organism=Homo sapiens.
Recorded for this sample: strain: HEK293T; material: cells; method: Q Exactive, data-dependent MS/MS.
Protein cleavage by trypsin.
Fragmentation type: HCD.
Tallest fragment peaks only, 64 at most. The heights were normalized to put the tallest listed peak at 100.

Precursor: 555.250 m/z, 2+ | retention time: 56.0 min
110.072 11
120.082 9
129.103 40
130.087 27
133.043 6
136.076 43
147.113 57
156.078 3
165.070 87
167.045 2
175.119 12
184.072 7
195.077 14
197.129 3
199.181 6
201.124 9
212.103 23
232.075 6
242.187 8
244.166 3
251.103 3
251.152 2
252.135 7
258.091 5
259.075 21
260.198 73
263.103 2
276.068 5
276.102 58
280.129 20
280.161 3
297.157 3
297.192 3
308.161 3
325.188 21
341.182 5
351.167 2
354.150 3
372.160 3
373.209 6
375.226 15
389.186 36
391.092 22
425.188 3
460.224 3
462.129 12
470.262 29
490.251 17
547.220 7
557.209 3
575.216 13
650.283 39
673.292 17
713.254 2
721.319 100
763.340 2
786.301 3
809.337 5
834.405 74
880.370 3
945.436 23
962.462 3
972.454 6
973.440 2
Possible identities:
1) M(+15.99)QLAC(+57.02)DDLK (0.90)
Modifications: oxidation on M1 and carbamidomethylation on C5 | Matched intensity: 65% | Bonds covered: 8 of 8 | Source protein: Tetratricopeptide repeat protein 39C (TTC39C, Q8N584) | Observed mass: 1108.485 Da
Interpreted peaks: y1-H2O = 129.103, y1-NH3 = 130.087, C(cam) immonium = 133.043, y1 = 147.113, b2-CH4SO = 212.103, int AC(+57.02) = 232.075, y2-H2O = 242.187, b2-H2O = 258.091, b2-NH3 = 259.075, y2 = 260.198, int C(+57.02)D = 276.068, b2 = 276.102, b3-CH4SO = 325.188, b3-NH3 = 372.160, y3 = 375.226, b3 = 389.186, int C(+57.02)DD = 391.092, b4 = 460.224, int AC(+57.02)DD = 462.129, y4 = 490.251, y5 = 650.283, y6 = 721.319, y7 = 834.405, y8-NH3 = 945.436, y8 = 962.462